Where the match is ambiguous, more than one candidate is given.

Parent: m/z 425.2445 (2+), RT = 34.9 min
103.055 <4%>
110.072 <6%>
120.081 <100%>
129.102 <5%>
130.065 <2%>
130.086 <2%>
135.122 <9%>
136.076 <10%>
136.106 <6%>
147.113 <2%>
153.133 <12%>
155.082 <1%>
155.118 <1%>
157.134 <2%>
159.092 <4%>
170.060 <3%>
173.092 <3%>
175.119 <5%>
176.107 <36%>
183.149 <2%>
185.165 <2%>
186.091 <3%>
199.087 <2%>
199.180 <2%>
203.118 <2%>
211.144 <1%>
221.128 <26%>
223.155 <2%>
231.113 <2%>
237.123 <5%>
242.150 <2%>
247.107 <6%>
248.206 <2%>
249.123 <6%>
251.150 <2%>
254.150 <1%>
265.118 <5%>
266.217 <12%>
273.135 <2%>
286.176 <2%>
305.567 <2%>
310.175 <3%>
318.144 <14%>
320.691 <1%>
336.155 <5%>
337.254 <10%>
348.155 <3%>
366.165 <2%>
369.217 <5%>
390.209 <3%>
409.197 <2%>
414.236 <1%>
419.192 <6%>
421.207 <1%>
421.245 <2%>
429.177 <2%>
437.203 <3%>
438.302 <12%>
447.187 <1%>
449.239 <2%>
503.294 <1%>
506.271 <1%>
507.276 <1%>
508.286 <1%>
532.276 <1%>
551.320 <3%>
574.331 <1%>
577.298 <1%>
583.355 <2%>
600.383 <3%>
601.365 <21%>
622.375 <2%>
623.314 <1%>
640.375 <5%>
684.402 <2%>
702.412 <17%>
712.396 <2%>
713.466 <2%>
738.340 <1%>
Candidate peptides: {"FTYTALK(+6)": 0.99}
Mods: a heavy SILAC label on K7
Molecular formula: C35[13C]6H62N8O11
Precursor error: +0.6 ppm
Protein: Collagen alpha-1(II) chain (Col2a1, P28481)
Position in protein: 1429-1435
Organism: Mus musculus
Order not shown by the fragments: none
Fragment ions: y1 (153.133) | y2 (266.217) | y3 (337.254) | y4 (438.302) | y5 (601.365) | y6 (702.412) | b2 (249.123) | y1-H2O (135.122) | y1-NH3 (136.106) | y2-H2O (248.206) | y4-NH3^2 (211.144) | y5-H2O (583.355) | y6-H2O (684.402) | b2-H2O (231.113) | a2 (221.128) | internal-TA-H2O (155.082) | internal-TA (173.092) | internal-TY-CO (237.123) | internal-TY-H2O (247.107) | internal-TY (265.118) | internal-TAL (286.176) | internal-YTA-H2O (318.144) | internal-YTA (336.155) | internal-TYT-H2O (348.155) | internal-TYT (366.165) | internal-TYTA (437.203) | internal-YTAL (449.239) | Imm-F (120.081) | Imm-Y (136.076)

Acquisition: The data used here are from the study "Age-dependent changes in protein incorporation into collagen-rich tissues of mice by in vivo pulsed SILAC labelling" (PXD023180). In terms of species, the sample is from Mus musculus. Conditions of this sample: treatment: pulsed SILAC heavy lysine diet. Protease used: trypsin. Fragmented using HCD.